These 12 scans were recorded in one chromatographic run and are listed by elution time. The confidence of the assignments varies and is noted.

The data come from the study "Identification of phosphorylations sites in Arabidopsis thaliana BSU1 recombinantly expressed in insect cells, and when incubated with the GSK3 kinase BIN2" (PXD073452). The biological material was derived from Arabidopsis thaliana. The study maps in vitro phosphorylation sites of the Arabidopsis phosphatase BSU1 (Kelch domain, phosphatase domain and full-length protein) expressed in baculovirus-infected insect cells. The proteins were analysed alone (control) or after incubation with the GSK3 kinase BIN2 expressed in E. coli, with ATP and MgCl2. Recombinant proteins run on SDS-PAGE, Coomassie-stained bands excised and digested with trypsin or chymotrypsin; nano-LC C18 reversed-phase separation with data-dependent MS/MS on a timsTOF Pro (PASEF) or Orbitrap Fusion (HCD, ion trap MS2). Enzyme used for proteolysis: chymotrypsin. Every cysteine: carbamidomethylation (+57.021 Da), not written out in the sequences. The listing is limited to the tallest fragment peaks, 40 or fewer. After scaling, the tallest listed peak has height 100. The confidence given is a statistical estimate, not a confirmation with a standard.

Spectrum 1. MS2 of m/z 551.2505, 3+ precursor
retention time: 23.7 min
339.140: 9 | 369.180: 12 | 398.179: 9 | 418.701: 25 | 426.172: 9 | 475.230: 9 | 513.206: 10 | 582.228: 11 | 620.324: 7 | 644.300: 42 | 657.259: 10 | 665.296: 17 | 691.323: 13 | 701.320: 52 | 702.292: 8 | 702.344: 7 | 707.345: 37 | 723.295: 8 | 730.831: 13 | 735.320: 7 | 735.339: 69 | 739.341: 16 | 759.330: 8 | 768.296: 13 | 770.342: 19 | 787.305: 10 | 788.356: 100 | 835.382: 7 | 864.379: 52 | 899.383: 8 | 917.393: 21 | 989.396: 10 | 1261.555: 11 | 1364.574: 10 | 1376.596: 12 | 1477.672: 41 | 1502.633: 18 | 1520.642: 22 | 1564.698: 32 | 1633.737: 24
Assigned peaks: 788.356 is y9 | 735.339 is b7 | 701.320 is y8 | 864.379 is b8 | 644.300 is y7 | 1477.672 is y15 | 707.345 is a7 | 1564.698 is y16 | 1520.642 is b16 | 917.393 is y10 | 770.342 is y9-H2O | 1502.633 is b16-H2O | 739.341 is y15(2+) | 730.831 is y15-NH3(2+) | 1376.596 is b14 | 339.140 is int GSGH | 475.230 is b5 | 723.295 is b15-H2O(2+) | 899.383 is y10-H2O
Proposed sequence: SSSRGPYESGSGHSSGL
Chance of being right: 99%
Source protein: Hornerin (HRNR, Q86YZ3)

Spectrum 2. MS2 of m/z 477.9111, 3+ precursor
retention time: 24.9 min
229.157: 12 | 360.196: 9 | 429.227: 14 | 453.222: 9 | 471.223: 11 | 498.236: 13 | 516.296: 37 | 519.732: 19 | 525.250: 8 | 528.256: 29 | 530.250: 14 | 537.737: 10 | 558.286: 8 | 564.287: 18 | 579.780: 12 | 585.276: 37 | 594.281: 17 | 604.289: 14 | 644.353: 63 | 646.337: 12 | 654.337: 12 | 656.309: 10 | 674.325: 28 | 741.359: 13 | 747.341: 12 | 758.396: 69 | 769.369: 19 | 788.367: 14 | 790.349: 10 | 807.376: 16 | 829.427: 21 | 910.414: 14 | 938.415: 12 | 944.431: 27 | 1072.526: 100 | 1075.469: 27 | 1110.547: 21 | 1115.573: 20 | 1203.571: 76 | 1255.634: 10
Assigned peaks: 1072.526 is b9 | 1203.571 is b10 | 758.396 is y6 | 644.353 is y5 | 585.276 is b5-H2O | 516.296 is y4 | 528.256 is b9-NH3(2+) | 674.325 is b6 | 829.427 is y7 | 429.227 is b3 | 530.250 is int NQRM | 788.367 is b7 | 229.157 is y2 | 656.309 is b6-H2O | 360.196 is y3
Proposed sequence: KHYSSANQRMPL
Chance of being right: 99%

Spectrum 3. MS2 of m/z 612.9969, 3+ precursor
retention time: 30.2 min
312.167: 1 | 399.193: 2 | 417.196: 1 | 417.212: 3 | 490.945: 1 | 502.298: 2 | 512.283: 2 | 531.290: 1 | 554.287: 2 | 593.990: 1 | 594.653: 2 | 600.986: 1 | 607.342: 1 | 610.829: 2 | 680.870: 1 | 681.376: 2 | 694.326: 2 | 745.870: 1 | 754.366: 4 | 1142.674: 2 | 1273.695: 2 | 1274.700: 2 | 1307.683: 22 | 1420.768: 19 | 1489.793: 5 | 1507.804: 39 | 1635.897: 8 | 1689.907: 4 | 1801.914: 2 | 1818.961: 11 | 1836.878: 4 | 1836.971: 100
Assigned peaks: 1836.971 is p | 1507.804 is y16 | 1307.683 is y14 | 1420.768 is y15 | 1635.897 is y17 | 1489.793 is y16-H2O | 417.212 is b5 | 694.326 is y8 | 554.287 is y12(2+) | 610.829 is y13(2+) | 512.283 is b6-H2O | 593.990 is y19(3+) | 312.167 is b4-H2O
Proposed sequence: GGSKSISISVARGGGRGSGF
Chance of being right: 90%
Source protein: Keratin, type II cytoskeletal 1 (KRT1, P04264)
Position in protein: 71-90

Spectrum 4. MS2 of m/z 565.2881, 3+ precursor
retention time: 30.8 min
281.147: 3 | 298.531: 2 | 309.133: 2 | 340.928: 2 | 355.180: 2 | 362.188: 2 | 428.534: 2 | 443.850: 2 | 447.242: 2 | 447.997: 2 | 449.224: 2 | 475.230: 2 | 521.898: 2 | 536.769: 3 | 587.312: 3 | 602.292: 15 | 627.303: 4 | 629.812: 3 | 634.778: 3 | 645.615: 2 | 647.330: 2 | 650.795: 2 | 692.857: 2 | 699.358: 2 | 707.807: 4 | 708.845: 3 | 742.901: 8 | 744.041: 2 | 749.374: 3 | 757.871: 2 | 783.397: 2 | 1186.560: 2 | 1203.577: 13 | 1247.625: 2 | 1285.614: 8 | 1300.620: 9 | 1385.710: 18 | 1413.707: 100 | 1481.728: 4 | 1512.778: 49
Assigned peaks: 1413.707 is b12 | 1512.778 is b13 | 1385.710 is a12 | 602.292 is b10(2+) | 1203.577 is b10 | 1300.620 is b11 | 536.769 is b9(2+) | 281.147 is y2 | 1186.560 is b10-NH3 | 1247.625 is y11-H2O
Proposed sequence: KHYSSANQRMPLVY
Chance of being right: 90%

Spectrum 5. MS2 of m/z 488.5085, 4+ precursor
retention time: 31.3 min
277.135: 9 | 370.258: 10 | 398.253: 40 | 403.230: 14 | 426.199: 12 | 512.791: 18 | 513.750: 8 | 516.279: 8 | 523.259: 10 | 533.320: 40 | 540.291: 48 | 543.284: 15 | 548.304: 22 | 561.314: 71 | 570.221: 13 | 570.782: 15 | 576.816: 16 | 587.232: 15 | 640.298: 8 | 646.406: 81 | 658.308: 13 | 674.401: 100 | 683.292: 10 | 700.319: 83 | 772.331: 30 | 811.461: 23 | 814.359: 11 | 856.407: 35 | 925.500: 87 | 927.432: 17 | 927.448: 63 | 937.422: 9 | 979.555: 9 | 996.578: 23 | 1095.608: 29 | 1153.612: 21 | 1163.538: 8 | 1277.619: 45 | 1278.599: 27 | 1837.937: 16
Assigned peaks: 674.401 is b6 | 925.500 is b8 | 700.319 is y5 | 646.406 is a6 | 561.314 is b5 | 927.448 is y8 | 540.291 is y4 | 1277.619 is y11 | 398.253 is b4 | 533.320 is a5 | 856.407 is y7 | 1095.608 is b10 | 811.461 is b7 | 548.304 is b10(2+) | 512.791 is b9(2+) | 576.816 is b11(2+) | 570.782 is y10(2+) | 403.230 is y3 | 683.292 is y5-NH3 | 370.258 is a4 | 523.259 is y4-NH3
Proposed sequence: RGLAYIHNVAGVCHRDL
Chance of being right: 99%

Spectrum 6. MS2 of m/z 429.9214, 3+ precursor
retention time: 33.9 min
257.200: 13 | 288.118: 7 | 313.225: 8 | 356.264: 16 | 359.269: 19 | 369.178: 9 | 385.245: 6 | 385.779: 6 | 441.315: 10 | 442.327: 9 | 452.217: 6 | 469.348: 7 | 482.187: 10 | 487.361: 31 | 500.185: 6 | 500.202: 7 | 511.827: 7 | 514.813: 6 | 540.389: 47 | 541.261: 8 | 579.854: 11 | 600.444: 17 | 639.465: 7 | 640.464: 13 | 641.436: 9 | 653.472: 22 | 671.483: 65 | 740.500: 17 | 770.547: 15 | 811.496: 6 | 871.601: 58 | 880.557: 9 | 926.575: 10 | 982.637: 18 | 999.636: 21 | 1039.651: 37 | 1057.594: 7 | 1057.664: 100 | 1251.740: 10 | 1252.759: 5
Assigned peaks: 1057.664 is y10 | 671.483 is y6 | 871.601 is y8 | 1039.651 is y10-H2O | 487.361 is y4 | 359.269 is y3 | 982.637 is y9-H2O | 600.444 is y5 | 356.264 is int KKV | 770.547 is y7 | 257.200 is int KK | 579.854 is y11(2+) | 313.225 is int AIK | 469.348 is y4-H2O | 1057.594 is b10 | 288.118 is b3 | 500.202 is b5-H2O | 385.779 is y7(2+) | 385.245 is int TVAI
Proposed sequence: ETGETVAIKKVL
Chance of being right: 99%

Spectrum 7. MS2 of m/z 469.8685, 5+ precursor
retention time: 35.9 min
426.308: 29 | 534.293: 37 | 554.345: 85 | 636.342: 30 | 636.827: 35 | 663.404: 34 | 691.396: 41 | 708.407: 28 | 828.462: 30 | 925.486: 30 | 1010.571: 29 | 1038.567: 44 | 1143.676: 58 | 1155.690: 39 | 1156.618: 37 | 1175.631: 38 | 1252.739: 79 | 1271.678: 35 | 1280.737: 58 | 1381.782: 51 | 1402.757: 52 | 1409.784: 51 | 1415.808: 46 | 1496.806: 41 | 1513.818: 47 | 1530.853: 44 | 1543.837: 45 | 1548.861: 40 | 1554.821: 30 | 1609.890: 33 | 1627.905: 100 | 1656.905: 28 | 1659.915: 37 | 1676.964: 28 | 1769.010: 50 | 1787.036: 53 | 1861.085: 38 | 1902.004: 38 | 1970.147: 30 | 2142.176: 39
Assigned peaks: 1627.905 is y14 | 1402.757 is y12 | 1513.818 is y13-NH3 | 1038.567 is y9 | 1530.853 is y13 | 1902.004 is y16-H2O | 1861.085 is b16 | 1175.631 is y10 | 534.293 is int KIEY | 1271.678 is y11-NH3 | 1609.890 is y14-H2O | 925.486 is y8 | 636.342 is y11-NH3(2+) | 426.308 is b4
Proposed sequence: ALKIEYPKNIHLIRGNHESL
Chance of being right: 90%

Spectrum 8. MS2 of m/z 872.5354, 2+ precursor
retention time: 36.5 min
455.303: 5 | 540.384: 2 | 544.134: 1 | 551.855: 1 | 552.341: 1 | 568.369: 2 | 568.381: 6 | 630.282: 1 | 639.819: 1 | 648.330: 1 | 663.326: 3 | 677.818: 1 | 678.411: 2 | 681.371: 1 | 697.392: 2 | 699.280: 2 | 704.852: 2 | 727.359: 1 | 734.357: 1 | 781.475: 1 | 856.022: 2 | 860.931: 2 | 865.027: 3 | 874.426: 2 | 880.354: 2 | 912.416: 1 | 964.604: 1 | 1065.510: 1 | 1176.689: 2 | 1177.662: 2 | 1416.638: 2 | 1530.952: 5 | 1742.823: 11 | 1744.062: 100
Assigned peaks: 1744.062 is p | 568.381 is b5 | 1530.952 is y13 | 455.303 is b4 | 540.384 is a5 | 1176.689 is y10 | 964.604 is y8
Proposed sequence: VNKLIPDHIKRQLGL
Chance of being right: 90%

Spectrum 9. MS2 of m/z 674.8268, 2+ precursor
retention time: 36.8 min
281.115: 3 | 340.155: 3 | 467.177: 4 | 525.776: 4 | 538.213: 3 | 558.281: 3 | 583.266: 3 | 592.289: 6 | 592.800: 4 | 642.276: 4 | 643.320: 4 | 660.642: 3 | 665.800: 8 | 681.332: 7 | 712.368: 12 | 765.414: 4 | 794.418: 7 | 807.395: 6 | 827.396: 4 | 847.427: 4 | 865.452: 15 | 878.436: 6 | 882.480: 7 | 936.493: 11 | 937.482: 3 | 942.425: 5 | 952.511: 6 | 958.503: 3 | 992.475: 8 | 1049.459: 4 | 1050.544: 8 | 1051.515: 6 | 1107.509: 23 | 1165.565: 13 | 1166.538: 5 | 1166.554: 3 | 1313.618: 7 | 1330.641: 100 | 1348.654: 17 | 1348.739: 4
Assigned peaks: 1107.509 is y10 | 1348.654 is p | 865.452 is b8-NH3 | 1165.565 is b11-H2O | 936.493 is b9-NH3 | 992.475 is y9 | 794.418 is b7-NH3 | 681.332 is b6-NH3 | 882.480 is b8 | 807.395 is y7 | 1051.515 is b10-NH3 | 592.289 is b11(2+) | 878.436 is y8 | 1166.538 is b11-NH3 | 467.177 is y4 | 525.776 is b10-H2O(2+) | 340.155 is b3-NH3 | 281.115 is y2 | 538.213 is y5
Proposed sequence: QIDNARLAADDF
Chance of being right: 99%

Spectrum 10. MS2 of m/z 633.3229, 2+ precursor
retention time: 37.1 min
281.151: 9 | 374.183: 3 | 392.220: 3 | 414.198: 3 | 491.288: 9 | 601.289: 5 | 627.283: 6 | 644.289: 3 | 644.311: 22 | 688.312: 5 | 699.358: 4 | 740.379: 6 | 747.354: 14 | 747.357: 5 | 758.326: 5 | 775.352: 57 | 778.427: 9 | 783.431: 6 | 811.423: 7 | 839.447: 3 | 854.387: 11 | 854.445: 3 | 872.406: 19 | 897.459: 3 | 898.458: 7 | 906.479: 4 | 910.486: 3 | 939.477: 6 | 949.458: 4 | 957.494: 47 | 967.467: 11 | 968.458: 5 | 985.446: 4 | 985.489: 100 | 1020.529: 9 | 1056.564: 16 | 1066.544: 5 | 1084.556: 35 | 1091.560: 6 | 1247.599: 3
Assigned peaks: 985.489 is b9 | 775.352 is b7 | 957.494 is a9 | 1084.556 is b10 | 644.311 is b6 | 872.406 is b8 | 1056.564 is a10 | 854.387 is b8-H2O | 778.427 is y6 | 491.288 is y4 | 281.151 is y2 | 1020.529 is y8 | 627.283 is b6-NH3 | 1091.560 is y9 | 747.357 is a7 | 758.326 is b7-NH3 | 1066.544 is b10-H2O | 968.458 is b9-NH3 | 906.479 is y7
Proposed sequence: SSANQRMPLVY
Chance of being right: 99%

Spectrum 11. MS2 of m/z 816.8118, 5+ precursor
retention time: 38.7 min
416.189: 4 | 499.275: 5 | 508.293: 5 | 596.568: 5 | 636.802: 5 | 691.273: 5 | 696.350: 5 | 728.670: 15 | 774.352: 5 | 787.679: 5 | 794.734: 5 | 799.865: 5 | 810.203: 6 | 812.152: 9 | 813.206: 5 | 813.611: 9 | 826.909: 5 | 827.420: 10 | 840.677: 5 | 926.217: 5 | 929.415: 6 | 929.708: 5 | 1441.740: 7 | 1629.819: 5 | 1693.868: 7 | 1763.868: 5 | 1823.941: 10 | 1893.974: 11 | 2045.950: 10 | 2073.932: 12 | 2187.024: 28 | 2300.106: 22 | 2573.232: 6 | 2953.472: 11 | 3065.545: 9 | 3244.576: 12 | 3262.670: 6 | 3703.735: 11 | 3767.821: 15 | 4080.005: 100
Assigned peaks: 4080.005 is p | 2187.024 is b21 | 2300.106 is b22 | 2073.932 is b20 | 3244.576 is b32 | 2953.472 is y28 | 1893.974 is y18 | 2045.950 is a20 | 1693.868 is y16 | 929.415 is b9 | 813.206 is p-H2O(5+) | 1763.868 is y17-NH3
Proposed sequence: ADDKEMPAAVVDGHDQVTGHIISTTIGGKNGEPKQTISY
Chance of being right: 60%

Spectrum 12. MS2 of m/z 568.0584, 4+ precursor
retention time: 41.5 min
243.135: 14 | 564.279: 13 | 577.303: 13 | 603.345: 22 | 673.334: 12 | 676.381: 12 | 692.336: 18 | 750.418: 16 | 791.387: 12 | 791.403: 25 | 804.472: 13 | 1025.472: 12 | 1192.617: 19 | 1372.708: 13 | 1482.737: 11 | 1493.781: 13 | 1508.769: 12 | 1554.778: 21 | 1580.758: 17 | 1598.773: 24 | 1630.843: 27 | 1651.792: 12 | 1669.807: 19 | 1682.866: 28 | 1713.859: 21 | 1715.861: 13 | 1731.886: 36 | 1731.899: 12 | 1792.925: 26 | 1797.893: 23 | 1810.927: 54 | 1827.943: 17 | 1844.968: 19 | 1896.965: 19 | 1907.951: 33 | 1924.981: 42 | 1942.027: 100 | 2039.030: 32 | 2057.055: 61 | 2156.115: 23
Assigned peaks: 1942.027 is y17 | 2057.055 is y18 | 1810.927 is b16 | 1924.981 is y17-NH3 | 1731.886 is y15 | 2039.030 is y18-H2O | 1630.843 is y14 | 1792.925 is b16-H2O | 2156.115 is y19 | 603.345 is y6 | 1713.859 is y15-H2O | 1844.968 is y16 | 1827.943 is y16-NH3 | 750.418 is y7 | 243.135 is y2-NH3 | 1493.781 is y13 | 1025.472 is y9 | 676.381 is int PLTHQV
Proposed sequence: LVDPLTHQVKICDFGSAKQL
Chance of being right: 99%